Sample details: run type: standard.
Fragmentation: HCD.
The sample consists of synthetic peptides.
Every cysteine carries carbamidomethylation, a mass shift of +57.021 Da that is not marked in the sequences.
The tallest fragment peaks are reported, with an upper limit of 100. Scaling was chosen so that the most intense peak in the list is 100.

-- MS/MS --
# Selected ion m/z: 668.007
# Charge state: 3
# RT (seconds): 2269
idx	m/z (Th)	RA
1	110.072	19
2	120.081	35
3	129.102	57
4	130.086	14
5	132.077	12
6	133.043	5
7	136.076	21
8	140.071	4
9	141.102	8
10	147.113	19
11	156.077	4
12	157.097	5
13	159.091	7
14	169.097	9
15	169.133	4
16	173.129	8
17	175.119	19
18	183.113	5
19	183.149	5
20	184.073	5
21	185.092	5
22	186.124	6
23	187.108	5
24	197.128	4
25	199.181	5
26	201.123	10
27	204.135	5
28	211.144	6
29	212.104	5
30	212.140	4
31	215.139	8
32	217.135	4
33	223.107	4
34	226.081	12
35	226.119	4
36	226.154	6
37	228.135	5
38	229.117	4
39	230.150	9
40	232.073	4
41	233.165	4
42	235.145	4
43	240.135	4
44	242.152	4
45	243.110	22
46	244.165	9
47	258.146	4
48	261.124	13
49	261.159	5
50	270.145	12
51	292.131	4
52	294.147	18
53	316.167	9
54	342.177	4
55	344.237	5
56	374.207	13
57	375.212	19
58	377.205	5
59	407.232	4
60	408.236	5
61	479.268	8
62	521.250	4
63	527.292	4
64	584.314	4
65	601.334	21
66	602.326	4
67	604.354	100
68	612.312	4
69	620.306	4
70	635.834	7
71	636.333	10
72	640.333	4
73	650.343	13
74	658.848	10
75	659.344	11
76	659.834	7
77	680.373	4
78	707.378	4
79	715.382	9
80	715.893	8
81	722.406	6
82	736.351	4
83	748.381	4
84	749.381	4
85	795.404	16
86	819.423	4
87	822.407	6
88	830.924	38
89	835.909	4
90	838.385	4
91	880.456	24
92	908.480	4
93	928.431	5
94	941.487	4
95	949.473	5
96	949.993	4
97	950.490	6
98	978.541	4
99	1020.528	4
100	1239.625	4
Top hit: NQVACLDIYWTVHRAR, probability 0.90
Modified residues: only the fixed ones
Monoisotopic mass: 2001.0003 Da
Share of listed intensity explained: 27%
Cleavages seen: 7 of 15
Fragment matches: 110.072 [imm H]; 133.043 [imm C(cam)]; 136.076 [imm Y]; 159.091 [imm W]; 175.119 [y1]; 226.081 [b2-NH3]; 243.110 [b2]; 342.177 [b3]; 601.334 [y9²⁺]; 658.848 [y10²⁺]; 659.344 [y10²⁺ M+1]; 715.382 [y11²⁺]; 722.406 [y6-NH3]; 795.404 [y12²⁺]; 822.407 [y13-NH3²⁺]; 830.924 [y13²⁺]; 880.456 [y14²⁺]; 908.480 [y7-NH3]